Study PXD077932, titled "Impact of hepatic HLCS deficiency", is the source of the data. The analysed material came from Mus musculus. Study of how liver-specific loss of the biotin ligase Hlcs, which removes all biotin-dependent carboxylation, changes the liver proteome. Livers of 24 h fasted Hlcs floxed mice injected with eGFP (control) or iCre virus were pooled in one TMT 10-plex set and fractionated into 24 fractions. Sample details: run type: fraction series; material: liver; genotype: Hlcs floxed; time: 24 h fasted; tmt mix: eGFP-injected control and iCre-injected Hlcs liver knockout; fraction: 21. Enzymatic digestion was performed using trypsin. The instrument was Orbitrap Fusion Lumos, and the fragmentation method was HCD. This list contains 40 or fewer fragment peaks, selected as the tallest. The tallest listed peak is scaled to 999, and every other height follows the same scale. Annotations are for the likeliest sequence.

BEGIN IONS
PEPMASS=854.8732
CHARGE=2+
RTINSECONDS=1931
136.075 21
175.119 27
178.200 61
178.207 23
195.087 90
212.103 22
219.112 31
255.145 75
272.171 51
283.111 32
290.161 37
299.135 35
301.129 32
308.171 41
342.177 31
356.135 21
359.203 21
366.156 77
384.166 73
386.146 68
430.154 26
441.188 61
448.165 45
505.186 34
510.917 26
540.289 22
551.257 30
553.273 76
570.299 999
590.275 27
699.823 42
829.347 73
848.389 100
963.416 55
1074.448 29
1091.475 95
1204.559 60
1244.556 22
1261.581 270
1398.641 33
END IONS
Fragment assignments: immonium Y = 136.075, y1 = 175.119, internal HG = 195.087, internal PN = 212.103, y2-NH3 = 255.145, y2 = 272.171, a2 = 283.111, internal PNS = 299.135, internal YH = 301.129, internal HGI = 308.171, y3-NH3 = 342.177, y3 = 359.203, b3-CH4SO = 384.166, b3-H2O = 430.154, b4-CH4SO = 441.188, b3 = 448.165, b4 = 505.186, y5-NH3 = 553.273, y5 = 570.299, y12^2 = 699.823, y7 = 848.389, y8 = 963.416, y9-NH3 = 1074.448, y9 = 1091.475, y10 = 1204.559, y11-NH3 = 1244.556, y11 = 1261.581, y12 = 1398.641
ID: M[+15.9949]YHGIQDYDPNSPR
Confidence in the match: 0.99
Alternatives: n/a
Modified residues: oxidation on M1 | Calculated mass: 1707.7311 Da | Error: +0.4 ppm | Intensity explained: 83% | Backbone bonds with an ion: 10 of 13 | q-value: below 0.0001 | Taxon: Mus musculus | Observed mass: 1707.732 Da | Residues the ladder does not order: M1-Y2, Y8-D9, P10-N11